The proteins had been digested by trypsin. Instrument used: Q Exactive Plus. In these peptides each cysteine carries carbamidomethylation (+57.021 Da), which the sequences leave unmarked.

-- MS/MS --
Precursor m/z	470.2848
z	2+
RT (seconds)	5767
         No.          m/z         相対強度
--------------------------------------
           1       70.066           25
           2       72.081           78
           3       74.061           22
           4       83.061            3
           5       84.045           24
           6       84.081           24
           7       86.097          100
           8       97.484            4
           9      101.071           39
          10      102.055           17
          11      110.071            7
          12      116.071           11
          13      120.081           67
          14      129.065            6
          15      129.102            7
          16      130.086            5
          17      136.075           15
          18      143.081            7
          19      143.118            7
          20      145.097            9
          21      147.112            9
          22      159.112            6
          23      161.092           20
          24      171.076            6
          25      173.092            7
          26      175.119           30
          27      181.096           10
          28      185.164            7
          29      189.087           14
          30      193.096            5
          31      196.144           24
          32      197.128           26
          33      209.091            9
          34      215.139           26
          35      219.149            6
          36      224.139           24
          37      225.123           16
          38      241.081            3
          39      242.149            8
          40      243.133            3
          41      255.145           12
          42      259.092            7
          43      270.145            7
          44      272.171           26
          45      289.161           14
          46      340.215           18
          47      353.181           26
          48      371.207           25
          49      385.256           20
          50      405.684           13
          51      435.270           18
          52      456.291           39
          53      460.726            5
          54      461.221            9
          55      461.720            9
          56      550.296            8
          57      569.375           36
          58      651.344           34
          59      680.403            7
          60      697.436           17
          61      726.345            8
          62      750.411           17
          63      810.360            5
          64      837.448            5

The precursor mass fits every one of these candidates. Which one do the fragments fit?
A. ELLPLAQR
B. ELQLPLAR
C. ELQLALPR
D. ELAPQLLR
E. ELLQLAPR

Result: C, ELQLALPR. The counts of b and y ions that match are 3 for A, 5 for B, 7 for C, 3 for D and 5 for E.

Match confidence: 95%
Interpreted peaks:
imm(L/I)	86.10
imm(Q)	101.07
y4	456.29
y5	569.38
y1	175.12
b3-H2O	353.18
y2	272.17
a2	215.14
imm(P)	70.07
imm(E-H2O)	84.05
y3	385.26
a1	102.06
y6	697.44
b2-H2O	225.12
y2-NH3	255.15
y6-NH3	680.40
b2	243.13
Likely co-fragmented peptide: TSVTDFLR, charge 2, m/z 469.75; its peaks: b2 189.09, y3 435.27, y4 550.30, y5 651.34, y6 750.41, y7 837.45